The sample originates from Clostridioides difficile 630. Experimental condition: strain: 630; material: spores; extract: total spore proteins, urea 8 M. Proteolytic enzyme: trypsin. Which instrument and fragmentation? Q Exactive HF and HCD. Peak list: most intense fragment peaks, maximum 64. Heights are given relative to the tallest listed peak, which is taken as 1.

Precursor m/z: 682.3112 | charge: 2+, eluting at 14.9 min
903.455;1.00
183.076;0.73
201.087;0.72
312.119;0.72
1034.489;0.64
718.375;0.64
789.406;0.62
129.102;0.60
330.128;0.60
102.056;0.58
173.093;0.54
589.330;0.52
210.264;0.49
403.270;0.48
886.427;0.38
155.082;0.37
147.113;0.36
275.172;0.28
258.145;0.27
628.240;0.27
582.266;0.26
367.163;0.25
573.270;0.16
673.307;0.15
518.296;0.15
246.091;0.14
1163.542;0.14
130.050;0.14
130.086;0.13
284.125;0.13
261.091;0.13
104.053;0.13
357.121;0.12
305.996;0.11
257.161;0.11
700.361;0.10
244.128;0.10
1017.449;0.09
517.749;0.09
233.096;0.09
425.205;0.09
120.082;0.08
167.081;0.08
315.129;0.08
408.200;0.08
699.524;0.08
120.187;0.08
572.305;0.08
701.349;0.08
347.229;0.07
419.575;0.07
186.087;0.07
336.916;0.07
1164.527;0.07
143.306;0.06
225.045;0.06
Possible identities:
1. EAEMNAEADKQK	99%
Matched intensity: 83%
Bond coverage: 10 of 11
Protein: Chaperone protein DnaK (dnaK, Q182E8)
Protein positions: 490-501
Measured neutral mass: 1362.608 Da
Residues whose order the peaks leave open: E1-A2
Fragment ions:
903.455 → y8
183.076 → b2-18
201.087 → b2
312.119 → b3-18
1034.489 → y9
718.375 → y6
789.406 → y7
129.102 → y1-18
330.128 → b3
102.056 → a1
173.093 → a2
589.330 → y5
403.270 → y3
886.427 → y8-17
147.113 → y1
275.172 → y2
258.145 → y2-17
628.240 → b6-18
582.266 → y10(2+)
573.270 → y10-18(2+)
673.307 → precursor-18(2+)
518.296 → y4
246.091 → internal MN
1163.542 → y10
130.086 → y1-17
261.091 → internal EM
104.053 → imm(M)
257.161 → y2-18
700.361 → y6-18
244.128 → internal DK
1017.449 → y9-17
517.749 → y9(2+)
233.096 → internal EM-28
315.129 → internal NAE
572.305 → y5-17
701.349 → y6-17
186.087 → internal NA